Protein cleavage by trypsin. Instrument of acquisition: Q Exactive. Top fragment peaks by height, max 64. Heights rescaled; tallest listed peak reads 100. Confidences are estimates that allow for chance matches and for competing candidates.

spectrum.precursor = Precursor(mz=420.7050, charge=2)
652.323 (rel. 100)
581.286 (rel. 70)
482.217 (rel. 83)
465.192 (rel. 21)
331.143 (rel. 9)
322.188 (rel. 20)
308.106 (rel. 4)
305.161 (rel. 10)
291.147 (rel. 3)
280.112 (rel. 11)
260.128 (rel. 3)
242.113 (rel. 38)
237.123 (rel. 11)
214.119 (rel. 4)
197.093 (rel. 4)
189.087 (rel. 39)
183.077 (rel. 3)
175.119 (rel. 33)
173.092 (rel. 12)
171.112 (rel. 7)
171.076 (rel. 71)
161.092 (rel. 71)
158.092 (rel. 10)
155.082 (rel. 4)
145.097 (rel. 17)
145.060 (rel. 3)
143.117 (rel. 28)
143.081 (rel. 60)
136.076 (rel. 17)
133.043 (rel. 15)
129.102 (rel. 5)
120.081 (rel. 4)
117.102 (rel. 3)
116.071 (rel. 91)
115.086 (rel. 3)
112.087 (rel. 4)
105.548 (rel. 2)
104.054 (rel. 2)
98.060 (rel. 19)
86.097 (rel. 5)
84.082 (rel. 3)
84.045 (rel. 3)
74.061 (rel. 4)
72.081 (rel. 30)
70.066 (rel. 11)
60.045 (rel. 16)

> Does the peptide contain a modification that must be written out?
Yes. What should be reported: carbamidomethylation on C5.

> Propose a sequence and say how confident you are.
STAVC(+57.02)FR
Posterior probability: 99%

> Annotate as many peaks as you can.
175.12 (y1); 322.19 (y2); 482.22 (y3); 581.29 (y4); 291.15 (y4^2); 652.32 (y5); 189.09 (b2); 158.09 (y1-NH3); 305.16 (y2-NH3); 465.19 (y3-NH3); 171.08 (b2-H2O); 242.11 (b3-H2O); 60.05 (a1); 161.09 (a2); 143.12 (int(AV-CO)); 145.10 (int(TA-CO)); 155.08 (int(TA-H2O)); 171.11 (int(AV)); 173.09 (int(TA)); 280.11 (int(C(+57.02)F-CO)); 308.11 (int(C(+57.02)F)); 331.14 (int(AVC(+57.02))); 72.08 (immonium V); 74.06 (immonium T); 112.09 (immonium R-NH3); 120.08 (immonium F); 133.04 (immonium C(cam))

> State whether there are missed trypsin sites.
No.

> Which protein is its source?
Salivary lipocalin (DPMN_165829, A0A9D4IX11), residues 72 to 78.